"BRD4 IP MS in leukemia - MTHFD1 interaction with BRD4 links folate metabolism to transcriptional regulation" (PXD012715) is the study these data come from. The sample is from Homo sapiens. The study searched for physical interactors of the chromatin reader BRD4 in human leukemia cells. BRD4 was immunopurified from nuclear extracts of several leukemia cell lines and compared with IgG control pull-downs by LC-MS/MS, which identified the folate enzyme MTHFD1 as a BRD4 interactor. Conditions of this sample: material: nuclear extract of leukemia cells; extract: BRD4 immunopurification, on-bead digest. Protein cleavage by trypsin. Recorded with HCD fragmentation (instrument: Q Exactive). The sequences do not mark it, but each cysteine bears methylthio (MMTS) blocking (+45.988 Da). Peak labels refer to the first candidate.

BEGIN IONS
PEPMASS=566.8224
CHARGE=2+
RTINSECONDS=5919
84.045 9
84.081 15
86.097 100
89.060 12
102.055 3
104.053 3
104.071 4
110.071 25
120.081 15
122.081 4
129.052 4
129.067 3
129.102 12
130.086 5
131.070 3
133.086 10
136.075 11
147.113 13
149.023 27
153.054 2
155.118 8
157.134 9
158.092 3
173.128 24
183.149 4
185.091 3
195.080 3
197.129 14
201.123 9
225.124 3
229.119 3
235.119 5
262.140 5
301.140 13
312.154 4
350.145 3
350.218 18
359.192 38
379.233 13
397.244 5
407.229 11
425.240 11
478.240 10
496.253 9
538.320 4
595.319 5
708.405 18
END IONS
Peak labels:
- L/I immonium, 86.10
- y3+, 359.19
- H immonium, 110.07
- internal LS-CO, 173.13
- y6+, 708.41
- internal LVH, 350.22
- K-NH3 immonium, 84.08
- a2+, 197.13
- y1+, 147.11
- y1-H2O+, 129.10
- b4-H2O+, 407.23
- b4+, 425.24
- y4-H2O+, 478.24
- a1+, 84.05
- internal LS, 201.12
- y4+, 496.25
- internal HP, 235.12
- a4+, 397.24
- y5+, 595.32
- y1-NH3+, 130.09
- y2+, 262.14
- b3+, 312.15
- b5+, 538.32
- b2+, 225.12
- internal HPD, 350.15
Best candidate: [Gln->pyro-Glu]-QLSILVHPDK - 0.99
Modified residues: cyclisation to pyroglutamate on the N-terminus
Monoisotopic mass: 1131.6288 Da
Cleavages seen: 8 of 9
Observed mass: 1131.630 Da
Stretches of unproven order: Q1-L2